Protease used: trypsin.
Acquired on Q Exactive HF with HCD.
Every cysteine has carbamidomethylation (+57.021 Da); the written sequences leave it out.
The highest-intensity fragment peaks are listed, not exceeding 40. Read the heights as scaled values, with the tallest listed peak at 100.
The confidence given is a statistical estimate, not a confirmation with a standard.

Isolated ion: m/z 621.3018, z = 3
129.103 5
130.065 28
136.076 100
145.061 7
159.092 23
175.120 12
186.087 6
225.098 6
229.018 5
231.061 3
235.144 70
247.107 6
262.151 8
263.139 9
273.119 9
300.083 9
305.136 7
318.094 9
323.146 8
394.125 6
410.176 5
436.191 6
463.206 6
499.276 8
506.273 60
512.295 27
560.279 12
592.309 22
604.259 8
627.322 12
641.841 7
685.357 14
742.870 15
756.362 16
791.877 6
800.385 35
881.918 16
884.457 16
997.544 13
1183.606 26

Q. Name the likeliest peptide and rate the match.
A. VYDDSVGEIKEDHLSR
Probability: 0.99

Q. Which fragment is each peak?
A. 136.076 = Y immonium, 175.120 = y1+, 231.061 = internal-DD, 235.144 = a2+, 262.151 = y2+, 263.139 = b2+, 300.083 = internal-DDS-H2O, 318.094 = internal-DDS, 394.125 = internal-YDD, 499.276 = y8++, 512.295 = y4+, 592.309 = y10++, 627.322 = y5+, 641.841 = y11++, 685.357 = y12++, 742.870 = y13++, 756.362 = y6+, 791.877 = b14-H2O++, 800.385 = y14++, 881.918 = y15++, 884.457 = y7+, 997.544 = y8+, 1183.606 = y10+

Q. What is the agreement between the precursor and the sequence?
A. From the calculated m/z, 621.3024, an error of -1.0 ppm follows.